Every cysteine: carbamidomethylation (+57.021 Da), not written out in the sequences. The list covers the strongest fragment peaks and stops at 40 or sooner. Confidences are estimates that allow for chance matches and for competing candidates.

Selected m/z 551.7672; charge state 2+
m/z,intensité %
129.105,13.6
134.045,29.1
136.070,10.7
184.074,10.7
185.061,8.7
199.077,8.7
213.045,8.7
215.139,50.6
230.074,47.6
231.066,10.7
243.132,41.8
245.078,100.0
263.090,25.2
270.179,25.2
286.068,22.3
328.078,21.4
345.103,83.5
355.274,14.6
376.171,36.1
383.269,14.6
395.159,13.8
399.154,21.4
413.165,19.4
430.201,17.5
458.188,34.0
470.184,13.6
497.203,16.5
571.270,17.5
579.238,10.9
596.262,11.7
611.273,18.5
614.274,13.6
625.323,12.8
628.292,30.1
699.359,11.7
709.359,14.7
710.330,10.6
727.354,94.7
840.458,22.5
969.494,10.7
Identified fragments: 134.045 -> y1, 215.139 -> int. LE-CO, 230.074 -> b2, 243.132 -> int. LE, 245.078 -> y2-H2O, 263.090 -> y2, 270.179 -> int. LGV, 328.078 -> b3-NH3, 345.103 -> b3, 376.171 -> y3, 458.188 -> b4, 571.270 -> b5, 611.273 -> b6-NH3, 628.292 -> b6, 709.359 -> b7-H2O, 710.330 -> b7-NH3, 727.354 -> b7, 840.458 -> b8, 969.494 -> b9
Possible peptides: {"NDDILGVLED": "confident"}
Formula: C46H75N11O20 | Calculated monoisotopic mass: 1101.5190 Da | Intensity explained: 71% | Bond coverage: 8 of 9 | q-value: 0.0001 | Stretches of unproven order: N1-D2

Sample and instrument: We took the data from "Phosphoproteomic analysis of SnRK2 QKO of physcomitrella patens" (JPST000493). Sample conditions: organism: Physcomitrella patens. Proteins were proteolysed with trypsin. MS/MS acquired on TripleTOF 5600.